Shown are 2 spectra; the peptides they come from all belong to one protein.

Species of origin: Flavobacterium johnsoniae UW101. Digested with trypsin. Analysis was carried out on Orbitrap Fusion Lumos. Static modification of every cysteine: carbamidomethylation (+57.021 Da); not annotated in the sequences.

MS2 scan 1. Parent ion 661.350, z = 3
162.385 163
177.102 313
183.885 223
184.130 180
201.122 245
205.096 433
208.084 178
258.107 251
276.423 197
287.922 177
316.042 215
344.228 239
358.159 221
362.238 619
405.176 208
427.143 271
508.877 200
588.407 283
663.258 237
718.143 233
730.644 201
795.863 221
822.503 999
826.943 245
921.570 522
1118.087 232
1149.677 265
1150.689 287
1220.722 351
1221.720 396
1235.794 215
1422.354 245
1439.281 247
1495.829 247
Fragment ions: 362.238 (y3 +SKK), 588.407 (y5 +LI), 822.503 (y7 +SF), 921.570 (y8 +V), 1149.677 (y10 +DL), 1220.722 (y11 +A), 205.096 (b2 +FG), 405.176 (b4 +EA), 663.258 (b6 +EE), 344.228 (y3-18), 177.102 (a2), 201.122 (int(IS)), 258.107 (int(GEA)), 358.159 (int(EEV)), 1150.689 (y10 13C), 1221.720 (y11 13C)
Top hit: FGEAEEVADLVSFLISKK (0.99)

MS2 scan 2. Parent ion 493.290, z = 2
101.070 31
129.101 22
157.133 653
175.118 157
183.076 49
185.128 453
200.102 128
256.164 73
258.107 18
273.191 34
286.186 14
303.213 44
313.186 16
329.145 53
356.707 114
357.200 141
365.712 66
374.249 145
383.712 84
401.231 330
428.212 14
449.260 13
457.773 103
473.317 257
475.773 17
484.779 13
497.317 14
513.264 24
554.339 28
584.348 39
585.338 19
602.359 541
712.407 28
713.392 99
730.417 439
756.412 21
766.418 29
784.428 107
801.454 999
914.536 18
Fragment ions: 175.118 (y1 +R), 303.213 (y2 +K), 374.249 (y3 +A), 473.317 (y4 +V), 602.359 (y5 +E), 730.417 (y6 +Q), 365.712 (y6^2), 801.454 (y7 +A), 401.231 (y7^2), 914.536 (y8 +L), 457.773 (y8^2), 185.128 (b2 +AL), 256.164 (b3 +A), 513.264 (b5 +QE), 286.186 (y2-17), 584.348 (y5-18), 585.338 (y5-17), 712.407 (y6-18), 713.392 (y6-17), 356.707 (y6-18^2), 357.200 (y6-17^2), 784.428 (y7-17), 449.260 (y8-17^2), 157.133 (a2), 484.779 (precursor-17^2), 200.102 (int(AQ)), 258.107 (int(QE)), 313.186 (int(LAQ)), 329.145 (int(AQE)), 428.212 (int(AQEV)), 101.070 (imm(Q))
Top hit: ALAQEVAKR (0.99)

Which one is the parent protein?
Short-chain dehydrogenase/reductase SDR (Fjoh_1107, A5FKY1).

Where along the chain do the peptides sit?
ALAQEVAKR (167-175), FGEAEEVADLVSFLISKK (209-226).

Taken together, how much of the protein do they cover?
11% of the sequence (27 out of 243 residues).